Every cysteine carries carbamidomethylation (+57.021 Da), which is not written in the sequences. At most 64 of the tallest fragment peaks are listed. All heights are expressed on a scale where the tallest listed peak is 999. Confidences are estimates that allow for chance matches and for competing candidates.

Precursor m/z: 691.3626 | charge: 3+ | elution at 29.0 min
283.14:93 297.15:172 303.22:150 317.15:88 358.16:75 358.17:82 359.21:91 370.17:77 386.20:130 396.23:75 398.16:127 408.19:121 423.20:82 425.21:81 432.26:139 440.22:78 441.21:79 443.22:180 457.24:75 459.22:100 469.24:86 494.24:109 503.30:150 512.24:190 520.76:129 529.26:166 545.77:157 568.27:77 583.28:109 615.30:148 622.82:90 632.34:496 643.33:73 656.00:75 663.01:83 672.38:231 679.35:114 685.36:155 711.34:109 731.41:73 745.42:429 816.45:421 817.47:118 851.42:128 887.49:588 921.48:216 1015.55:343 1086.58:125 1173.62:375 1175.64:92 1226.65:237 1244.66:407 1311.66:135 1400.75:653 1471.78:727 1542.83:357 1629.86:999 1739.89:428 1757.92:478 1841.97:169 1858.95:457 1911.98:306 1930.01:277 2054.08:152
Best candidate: AAATQSAAGVASAQAALEAEKR
Confidence in the match: 99%
Formula: C85H146N28O32; Monoisotopic mass: 2071.0658 Da; Error: +0.1 ppm; Intensity explained: 77%; From protein: Multidrug resistance protein A, efflux pump (CCNA_03830, A0A0H3CCL9); Location: 161-182; Species: Caulobacter vibrioides; Measured neutral mass: 2071.066 Da
Peak assignments:
m/z 303.22: y2
m/z 432.26: y3
m/z 503.30: y4
m/z 632.34: y5
m/z 745.42: y6
m/z 816.45: y7
m/z 887.49: y8
m/z 1015.55: y9
m/z 1086.58: y10
m/z 1173.62: y11
m/z 1244.66: y12
m/z 672.38: y13++
m/z 1400.75: y14
m/z 1471.78: y15
m/z 1542.83: y16
m/z 1629.86: y17
m/z 1757.92: y18
m/z 1858.95: y19
m/z 1930.01: y20
m/z 443.22: b5
m/z 615.30: y5-NH3
m/z 1226.65: y12-H2O
m/z 1739.89: y18-H2O
m/z 1841.97: y19-NH3
m/z 921.48: y19-NH3++
m/z 1911.98: y20-H2O
m/z 297.15: b4-H2O
m/z 425.21: b5-H2O
m/z 512.24: b6-H2O
m/z 583.28: b7-H2O
m/z 711.34: b9-H2O
m/z 685.36: parent-H2O+++
m/z 317.15: int TQS
m/z 358.17: int QSAA

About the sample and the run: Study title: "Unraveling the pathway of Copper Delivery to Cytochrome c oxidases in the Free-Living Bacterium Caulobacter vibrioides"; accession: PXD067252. Sample source (organism): Caulobacter vibrioides NA1000. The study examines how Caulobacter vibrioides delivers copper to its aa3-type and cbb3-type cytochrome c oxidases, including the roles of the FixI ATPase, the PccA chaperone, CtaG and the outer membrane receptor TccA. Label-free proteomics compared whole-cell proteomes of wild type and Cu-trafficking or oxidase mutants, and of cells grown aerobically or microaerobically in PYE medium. Sample details: strain: NA1000; material: whole cells. Digestion: trypsin. Analysis was carried out on timsTOF Pro.